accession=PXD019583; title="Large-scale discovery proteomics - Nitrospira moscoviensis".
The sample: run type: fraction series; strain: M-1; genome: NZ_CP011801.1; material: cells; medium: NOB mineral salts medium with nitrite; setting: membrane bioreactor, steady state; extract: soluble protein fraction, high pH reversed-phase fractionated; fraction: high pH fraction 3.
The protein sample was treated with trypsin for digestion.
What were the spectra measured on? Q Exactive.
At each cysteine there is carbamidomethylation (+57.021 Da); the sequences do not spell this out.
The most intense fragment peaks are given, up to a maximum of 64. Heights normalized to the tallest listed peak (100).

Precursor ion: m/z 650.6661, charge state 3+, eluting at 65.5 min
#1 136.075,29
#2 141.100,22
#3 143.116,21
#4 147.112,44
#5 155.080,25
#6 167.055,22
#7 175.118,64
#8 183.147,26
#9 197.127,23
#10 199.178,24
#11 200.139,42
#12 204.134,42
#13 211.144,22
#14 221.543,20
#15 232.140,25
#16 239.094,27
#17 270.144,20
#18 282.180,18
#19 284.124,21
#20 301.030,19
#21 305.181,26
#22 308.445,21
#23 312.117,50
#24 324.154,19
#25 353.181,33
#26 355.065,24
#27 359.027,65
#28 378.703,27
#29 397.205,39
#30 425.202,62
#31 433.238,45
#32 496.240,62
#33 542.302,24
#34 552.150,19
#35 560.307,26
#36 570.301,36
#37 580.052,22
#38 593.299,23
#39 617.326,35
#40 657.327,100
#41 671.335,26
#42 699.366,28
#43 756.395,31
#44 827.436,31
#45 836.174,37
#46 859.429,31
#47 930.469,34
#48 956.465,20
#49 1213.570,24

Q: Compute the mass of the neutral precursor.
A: It comes to 1948.976 Da, via (m/z − 1.00728) × 3.

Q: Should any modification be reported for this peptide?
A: Yes. The peptide carries the following: cyclisation to pyroglutamate on the N-terminus.

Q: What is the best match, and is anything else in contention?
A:
* [Gln->pyro-Glu]-QAEIALKEGAEAVSHGATGK (99%)

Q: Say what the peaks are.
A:
  147.112 y1
  204.134 y2
  305.181 y3
  433.238 y5
  570.301 y6
  657.327 y7
  756.395 y8
  378.703 y8^2+
  827.436 y9
  956.465 y10
  1213.570 y13
  671.335 y14^2+
  312.117 b3
  425.202 b4
  496.240 b5
  155.080 a2
  284.124 a3
  397.205 a4

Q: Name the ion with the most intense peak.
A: Identity of m/z 657.327: y7 - the last 7 residues (SHGATGK), charge 1+.

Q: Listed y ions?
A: y1, y2, y3, y5, y6, y7, y8, y9, y10, y13 and y14.